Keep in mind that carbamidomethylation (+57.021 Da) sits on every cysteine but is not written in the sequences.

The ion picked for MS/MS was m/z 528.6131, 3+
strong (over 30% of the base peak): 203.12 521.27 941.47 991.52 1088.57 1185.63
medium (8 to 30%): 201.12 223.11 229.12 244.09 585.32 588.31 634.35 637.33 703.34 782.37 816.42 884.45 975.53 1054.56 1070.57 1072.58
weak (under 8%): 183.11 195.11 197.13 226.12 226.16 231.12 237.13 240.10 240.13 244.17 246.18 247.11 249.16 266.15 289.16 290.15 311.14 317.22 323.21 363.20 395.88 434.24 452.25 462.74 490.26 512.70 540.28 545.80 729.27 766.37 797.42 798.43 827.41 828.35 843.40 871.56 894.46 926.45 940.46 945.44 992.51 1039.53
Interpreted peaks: 1054.56 (y9-H2O) | 1072.58 (y9) | 585.32 (y10^2) | 975.53 (y8) | 246.18 (y2) | 183.11 (b2-CH4SO) | 247.11 (b2) | 490.26 (y4-NH3)
ID: VM(+15.99)PAPPPKENAW(+3.99)VK
Confidence in the match: 30%

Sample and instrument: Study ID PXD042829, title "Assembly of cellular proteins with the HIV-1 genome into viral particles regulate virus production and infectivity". Organism: Homo sapiens. Recorded for this sample: strain: SupT1; material: Flag immunoprecipitate from cell lysate. The digest was prepared with trypsin. Analysis was carried out on Q Exactive. Peaks come from MaxQuant's processed lists, in which most multiply charged fragments are given as 1+.